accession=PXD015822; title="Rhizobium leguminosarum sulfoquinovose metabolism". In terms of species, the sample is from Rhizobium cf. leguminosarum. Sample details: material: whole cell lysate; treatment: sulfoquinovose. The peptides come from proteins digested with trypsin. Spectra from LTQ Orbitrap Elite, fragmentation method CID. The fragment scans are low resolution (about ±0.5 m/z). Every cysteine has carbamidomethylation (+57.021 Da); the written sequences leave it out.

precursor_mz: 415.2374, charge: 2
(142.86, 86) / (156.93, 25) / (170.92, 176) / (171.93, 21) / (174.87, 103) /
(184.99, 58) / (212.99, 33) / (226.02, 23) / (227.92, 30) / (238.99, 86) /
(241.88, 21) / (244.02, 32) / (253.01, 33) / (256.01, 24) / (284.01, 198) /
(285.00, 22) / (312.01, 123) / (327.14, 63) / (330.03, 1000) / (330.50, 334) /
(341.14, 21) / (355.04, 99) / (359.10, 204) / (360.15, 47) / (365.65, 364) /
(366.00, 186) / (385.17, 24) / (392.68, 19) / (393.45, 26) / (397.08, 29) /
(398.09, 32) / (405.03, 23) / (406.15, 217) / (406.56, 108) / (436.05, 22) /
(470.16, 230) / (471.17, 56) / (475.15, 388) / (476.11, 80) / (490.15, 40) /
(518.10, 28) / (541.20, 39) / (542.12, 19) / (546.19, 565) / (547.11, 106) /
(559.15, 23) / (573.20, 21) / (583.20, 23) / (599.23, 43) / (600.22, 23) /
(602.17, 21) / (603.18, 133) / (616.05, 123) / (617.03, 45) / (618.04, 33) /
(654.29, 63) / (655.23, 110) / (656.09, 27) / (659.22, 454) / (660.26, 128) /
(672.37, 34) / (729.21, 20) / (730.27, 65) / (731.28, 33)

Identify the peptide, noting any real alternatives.
VALAYHR, very high, 99%

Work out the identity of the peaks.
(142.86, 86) [a2] / (156.93, 25) [y1-H2O] / (170.92, 176) [b2] / (171.93, 21) [n/a] / (174.87, 103) [y1] /
(184.99, 58) [n/a] / (212.99, 33) [n/a] / (226.02, 23) [n/a] / (227.92, 30) [n/a] / (238.99, 86) [n/a] /
(241.88, 21) [n/a] / (244.02, 32) [n/a] / (253.01, 33) [n/a] / (256.01, 24) [a3] / (284.01, 198) [b3] /
(285.00, 22) [n/a] / (312.01, 123) [y2] / (327.14, 63) [a4] / (330.03, 1000) [y5 2+] / (330.50, 334) [n/a] /
(341.14, 21) [n/a] / (355.04, 99) [b4] / (359.10, 204) [n/a] / (360.15, 47) [n/a] / (365.65, 364) [y6 2+] /
(366.00, 186) [n/a] / (385.17, 24) [n/a] / (392.68, 19) [n/a] / (393.45, 26) [n/a] / (397.08, 29) [n/a] /
(398.09, 32) [n/a] / (405.03, 23) [n/a] / (406.15, 217) [prec-H2O 2+] / (406.56, 108) [n/a] / (436.05, 22) [n/a] /
(470.16, 230) [n/a] / (471.17, 56) [n/a] / (475.15, 388) [y3] / (476.11, 80) [y3 iso1] / (490.15, 40) [a5] /
(518.10, 28) [b5] / (541.20, 39) [n/a] / (542.12, 19) [n/a] / (546.19, 565) [y4] / (547.11, 106) [y4 iso1] /
(559.15, 23) [n/a] / (573.20, 21) [n/a] / (583.20, 23) [n/a] / (599.23, 43) [n/a] / (600.22, 23) [n/a] /
(602.17, 21) [n/a] / (603.18, 133) [n/a] / (616.05, 123) [n/a] / (617.03, 45) [n/a] / (618.04, 33) [n/a] /
(654.29, 63) [n/a] / (655.23, 110) [b6] / (656.09, 27) [b6 iso1] / (659.22, 454) [y5] / (660.26, 128) [y5 iso1] /
(672.37, 34) [n/a] / (729.21, 20) [n/a] / (730.27, 65) [y6] / (731.28, 33) [y6 iso1]

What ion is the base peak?
m/z 330.03 = y5 2+; the last 5 residues (LAYHR), charge 2+.

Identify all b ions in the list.
b2, b3, b4, b5 and b6.

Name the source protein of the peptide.
Omega amino acid--pyruvate aminotransferase (A4A59_30820, A0A154IC03, Rhizobium leguminosarum), residues 124 to 130 (shared; other genes: 13).

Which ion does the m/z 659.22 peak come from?
The peak at m/z 659.22 belongs to y5, i.e. the last 5 residues (LAYHR), charge 1+.